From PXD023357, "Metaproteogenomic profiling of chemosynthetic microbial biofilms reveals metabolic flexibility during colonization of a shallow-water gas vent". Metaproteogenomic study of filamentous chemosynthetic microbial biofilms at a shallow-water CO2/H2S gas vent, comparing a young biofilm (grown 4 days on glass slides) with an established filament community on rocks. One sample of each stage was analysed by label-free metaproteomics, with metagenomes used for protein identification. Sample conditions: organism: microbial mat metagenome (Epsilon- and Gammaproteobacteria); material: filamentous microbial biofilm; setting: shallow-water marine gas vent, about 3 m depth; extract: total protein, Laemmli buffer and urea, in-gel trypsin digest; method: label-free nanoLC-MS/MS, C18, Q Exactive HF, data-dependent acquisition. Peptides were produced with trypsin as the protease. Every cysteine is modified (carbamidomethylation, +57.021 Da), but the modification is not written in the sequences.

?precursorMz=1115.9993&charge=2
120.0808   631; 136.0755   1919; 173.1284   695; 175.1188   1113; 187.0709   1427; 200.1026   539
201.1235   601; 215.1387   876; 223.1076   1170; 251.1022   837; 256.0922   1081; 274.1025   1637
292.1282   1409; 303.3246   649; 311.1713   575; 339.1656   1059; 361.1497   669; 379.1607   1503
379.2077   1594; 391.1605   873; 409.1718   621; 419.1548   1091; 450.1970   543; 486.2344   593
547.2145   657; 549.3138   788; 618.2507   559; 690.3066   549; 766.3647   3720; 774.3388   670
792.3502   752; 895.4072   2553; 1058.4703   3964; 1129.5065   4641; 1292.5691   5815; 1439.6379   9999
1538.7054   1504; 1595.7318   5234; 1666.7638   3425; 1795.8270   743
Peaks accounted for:
175.1188: y1 +R
379.2077: y3 +GF
549.3138: y5 +GL
766.3647: y7 +GC
895.4072: y8 +E
1058.4703: y9 +Y
1129.5065: y10 +A
1292.5691: y11 +Y
1439.6379: y12 +F
1538.7054: y13 +V
1595.7318: y14 +G
1666.7638: y15 +A
187.0709: b2 +GE
274.1025: b3 +S
792.3502: b8
256.0922: b3-H2O
419.1548: b4-H2O
547.2145: b5-H2O
618.2507: b6-H2O
774.3388: b8-H2O
200.1026: int QA
223.1076: int SY-CO
251.1022: int SY
292.1282: int YQ
361.1497: int SYQ-H2O
379.1607: int SYQ
450.1970: int SYQA
120.0808: immonium F
136.0755: immonium Y
Rank 1: GESYQAGVFYAYEGCGLGFR (prob. 0.99)
Formula: C101H139N25O31S
Calculated mass: 2229.9790 Da
Bonds covered: 14 of 19
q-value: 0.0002
Precursor neutral mass: 2229.984 Da